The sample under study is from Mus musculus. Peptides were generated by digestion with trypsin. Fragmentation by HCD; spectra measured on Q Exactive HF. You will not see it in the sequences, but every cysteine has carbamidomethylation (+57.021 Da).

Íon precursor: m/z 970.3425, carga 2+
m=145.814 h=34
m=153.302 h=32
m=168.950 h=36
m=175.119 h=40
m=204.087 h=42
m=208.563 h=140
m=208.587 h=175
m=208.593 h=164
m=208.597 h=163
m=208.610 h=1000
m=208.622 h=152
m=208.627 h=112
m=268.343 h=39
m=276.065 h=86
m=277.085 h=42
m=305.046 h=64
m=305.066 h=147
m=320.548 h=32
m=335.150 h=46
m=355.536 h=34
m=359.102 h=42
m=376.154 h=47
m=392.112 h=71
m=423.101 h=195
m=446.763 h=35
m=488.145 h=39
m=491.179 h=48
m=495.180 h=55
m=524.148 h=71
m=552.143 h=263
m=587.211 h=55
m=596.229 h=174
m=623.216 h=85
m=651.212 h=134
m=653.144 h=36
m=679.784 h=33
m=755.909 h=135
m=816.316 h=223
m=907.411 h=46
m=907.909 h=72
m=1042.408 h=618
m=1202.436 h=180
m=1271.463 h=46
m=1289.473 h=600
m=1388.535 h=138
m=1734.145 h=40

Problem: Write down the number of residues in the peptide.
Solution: 15 residues long.

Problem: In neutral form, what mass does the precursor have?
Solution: First m/z − 1.00728, then × 2: 1938.670 Da.

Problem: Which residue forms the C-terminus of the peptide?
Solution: Arginine, i.e. R.

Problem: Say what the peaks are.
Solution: 175.119 y(1), 276.065 b(2), 277.085 internal M(ox)E, 335.150 y(2), 359.102 b(3)-CH4SO, 376.154 internal M(ox)EV, 392.112 internal DM(ox)E, 423.101 b(3), 488.145 b(4)-CH4SO, 491.179 internal DM(ox)EV, 495.180 y(3), 524.148 a(4), 552.143 b(4), 587.211 b(5)-CH4SO, 596.229 y(4), 623.216 a(5), 651.212 b(5), 816.316 y(6), 1042.408 y(8), 1202.436 y(9), 1271.463 y(10)-H2O, 1289.473 y(10), 1388.535 y(11)

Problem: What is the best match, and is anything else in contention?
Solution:
1. CDM(ox)EVSCPEGYTCCR - confident

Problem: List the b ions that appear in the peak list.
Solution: b2, b3, b4 and b5.

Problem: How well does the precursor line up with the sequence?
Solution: Calculated m/z: 970.3410; error: +1.5 ppm.

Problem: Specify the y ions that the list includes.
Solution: y1, y2, y3, y4, y6, y8, y9, y10 and y11.

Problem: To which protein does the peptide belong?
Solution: Progranulin (Grn, P28798), residues 282 to 296.